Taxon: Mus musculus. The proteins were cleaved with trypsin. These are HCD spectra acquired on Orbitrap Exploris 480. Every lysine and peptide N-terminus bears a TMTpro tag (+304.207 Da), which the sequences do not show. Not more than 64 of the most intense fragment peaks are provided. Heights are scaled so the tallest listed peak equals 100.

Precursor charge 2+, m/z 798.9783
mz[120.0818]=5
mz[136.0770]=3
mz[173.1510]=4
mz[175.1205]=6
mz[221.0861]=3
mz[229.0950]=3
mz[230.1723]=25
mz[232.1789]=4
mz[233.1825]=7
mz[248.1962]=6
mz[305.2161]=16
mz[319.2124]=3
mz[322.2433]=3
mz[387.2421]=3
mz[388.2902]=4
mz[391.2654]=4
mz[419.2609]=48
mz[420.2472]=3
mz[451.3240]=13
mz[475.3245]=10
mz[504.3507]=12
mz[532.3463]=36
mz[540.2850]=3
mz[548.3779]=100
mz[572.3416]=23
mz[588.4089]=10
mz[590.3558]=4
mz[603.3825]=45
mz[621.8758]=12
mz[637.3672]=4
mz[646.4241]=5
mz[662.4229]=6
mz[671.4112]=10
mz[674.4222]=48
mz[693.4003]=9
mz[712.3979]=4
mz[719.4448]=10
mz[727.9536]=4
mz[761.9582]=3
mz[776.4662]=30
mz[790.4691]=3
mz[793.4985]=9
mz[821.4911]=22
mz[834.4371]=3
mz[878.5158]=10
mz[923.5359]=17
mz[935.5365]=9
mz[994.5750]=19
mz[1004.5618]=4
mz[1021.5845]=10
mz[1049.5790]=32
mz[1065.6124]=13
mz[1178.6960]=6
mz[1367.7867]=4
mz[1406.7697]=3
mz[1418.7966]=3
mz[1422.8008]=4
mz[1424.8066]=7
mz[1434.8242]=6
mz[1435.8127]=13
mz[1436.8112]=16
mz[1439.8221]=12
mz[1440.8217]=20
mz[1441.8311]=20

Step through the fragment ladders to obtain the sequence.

Neutral mass 1595.942 Da (precursor m/z 798.9783, 2+).

From a start of water plus a proton (19.018), the y ions read from the C-terminal end:
y1 451.3240: +432.3062 = K(+304.21)
y2 548.3779: +97.0539 = P
y3 662.4229: +114.0450 = N
y4 719.4448: +57.0219 = G
y5 776.4662: +57.0214 = G
y6 923.5359: +147.0697 = F
y7 994.5750: +71.0391 = A
y8 1065.6124: +71.0374 = A
y9 1178.6960: +113.0836 = L/I
Spacing between the final y ion and MH+: 418.25 = N with the terminal +304.21

b series | from N-terminus | start H+ (1.007):
b1 419.2609: +418.2536 = N with the terminal +304.21
b2 532.3463: +113.0854 = L/I
b3 603.3825: +71.0362 = A
b4 674.4222: +71.0397 = A
b5 821.4911: +147.0689 = F
b6 878.5158: +57.0247 = G
b7 935.5365: +57.0207 = G
b8 1049.5790: +114.0425 = N
How far from the last b ion to MH+ minus water? 529.36 = possibly K(+304.21) + P

The matched sequence, NIAAFGGNPK, has a theoretical mass of 1595.928 Da. Note that the steps do not separate L from I.

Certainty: 99%
Peak annotations: 120.08 = imm F, 229.10 = internal GGN, 305.22 = tag ion, 391.27 = a1, 419.26 = b1, 451.32 = y1, 504.35 = a2, 532.35 = b2, 548.38 = y2, 603.38 = b3, 646.42 = a4, 662.42 = y3, 674.42 = b4, 719.44 = y4, 776.47 = y5, 790.47 = p-17^2+, 793.50 = a5, 821.49 = b5, 878.52 = b6, 923.54 = y6, 935.54 = b7, 994.58 = y7, 1021.58 = a8, 1049.58 = b8, 1065.61 = y8, 1178.70 = y9